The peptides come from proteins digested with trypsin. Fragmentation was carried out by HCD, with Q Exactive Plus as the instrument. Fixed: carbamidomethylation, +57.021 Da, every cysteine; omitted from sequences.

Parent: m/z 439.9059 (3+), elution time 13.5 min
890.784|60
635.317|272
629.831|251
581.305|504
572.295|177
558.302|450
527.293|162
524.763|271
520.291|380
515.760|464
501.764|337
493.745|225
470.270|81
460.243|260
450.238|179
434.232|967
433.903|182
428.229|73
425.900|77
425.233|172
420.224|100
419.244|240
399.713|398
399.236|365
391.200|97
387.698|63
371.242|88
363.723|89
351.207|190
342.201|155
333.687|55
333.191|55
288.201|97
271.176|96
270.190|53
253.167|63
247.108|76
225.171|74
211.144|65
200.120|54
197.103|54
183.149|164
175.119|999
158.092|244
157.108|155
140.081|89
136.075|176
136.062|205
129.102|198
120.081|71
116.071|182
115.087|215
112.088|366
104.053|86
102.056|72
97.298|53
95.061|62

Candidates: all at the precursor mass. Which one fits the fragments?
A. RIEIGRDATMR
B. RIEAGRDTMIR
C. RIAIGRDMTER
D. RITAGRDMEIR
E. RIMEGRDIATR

B, sequence RIEAGRDTMIR. Match counts for b and y ions: 8 for A, 18 for B, 5 for C, 8 for D and 5 for E.

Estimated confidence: 99%
Peak identities: 175.119 y1 +R, 288.201 y2 +I, 419.244 y3 +M, 520.291 y4 +T, 635.317 y5 +D, 460.243 y8^2 +AGR, 524.763 y9^2 +E, 581.305 y10^2 +I, 270.190 b2 +RI, 399.236 b3 +E, 200.120 b3^2, 470.270 b4 +A, 527.293 b5 +G, 342.201 b6^2 +R, 399.713 b7^2 +D, 450.238 b8^2 +T, 515.760 b9^2 +M, 572.295 b10^2 +I, 157.108 y1-H2O, 158.092 y1-NH3, 271.176 y2-NH3, 387.698 y6-NH3^2, 253.167 b2-NH3, 333.191 b6-H2O^2, 333.687 b6-NH3^2, 391.200 b7-NH3^2, 371.242 a3, 433.903 precursor-H2O^3, 434.232 precursor-NH3^3, 102.056 Imm-E, 104.053 Imm-M, 112.088 Imm-R-NH3